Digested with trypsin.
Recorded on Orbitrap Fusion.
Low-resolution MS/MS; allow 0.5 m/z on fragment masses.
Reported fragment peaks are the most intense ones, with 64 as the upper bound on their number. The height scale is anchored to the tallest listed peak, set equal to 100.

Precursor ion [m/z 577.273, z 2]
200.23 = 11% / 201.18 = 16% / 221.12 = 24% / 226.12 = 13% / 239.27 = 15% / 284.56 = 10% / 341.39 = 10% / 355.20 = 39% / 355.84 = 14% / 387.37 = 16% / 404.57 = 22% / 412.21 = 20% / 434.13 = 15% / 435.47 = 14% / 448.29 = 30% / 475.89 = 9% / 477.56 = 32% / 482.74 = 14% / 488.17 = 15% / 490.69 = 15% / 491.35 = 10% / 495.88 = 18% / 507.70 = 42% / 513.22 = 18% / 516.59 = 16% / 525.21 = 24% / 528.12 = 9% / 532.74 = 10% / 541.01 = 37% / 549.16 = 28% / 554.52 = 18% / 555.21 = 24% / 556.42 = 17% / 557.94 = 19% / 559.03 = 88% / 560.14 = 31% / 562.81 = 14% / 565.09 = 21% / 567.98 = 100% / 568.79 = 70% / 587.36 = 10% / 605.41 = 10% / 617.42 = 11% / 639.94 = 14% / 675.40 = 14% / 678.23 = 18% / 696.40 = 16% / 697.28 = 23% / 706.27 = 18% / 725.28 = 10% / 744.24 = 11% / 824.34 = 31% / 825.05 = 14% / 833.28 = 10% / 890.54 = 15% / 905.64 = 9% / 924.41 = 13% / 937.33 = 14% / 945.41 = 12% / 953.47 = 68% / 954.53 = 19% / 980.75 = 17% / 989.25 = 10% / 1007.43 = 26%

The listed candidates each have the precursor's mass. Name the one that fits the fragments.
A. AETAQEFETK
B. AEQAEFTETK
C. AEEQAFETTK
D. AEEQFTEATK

D, sequence AEEQFTEATK. Matched b and y ions: 4 for A, 5 for B, 6 for C and 10 for D.

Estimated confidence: firm
Ions assigned: 201.18 b2, 448.29 y4, 477.56 y8++, 549.16 y5, 567.98 precursor-H2O++, 605.41 b5, 696.40 y6, 706.27 b6, 824.34 y7, 953.47 y8, 954.53 y8 M+1, 1007.43 b9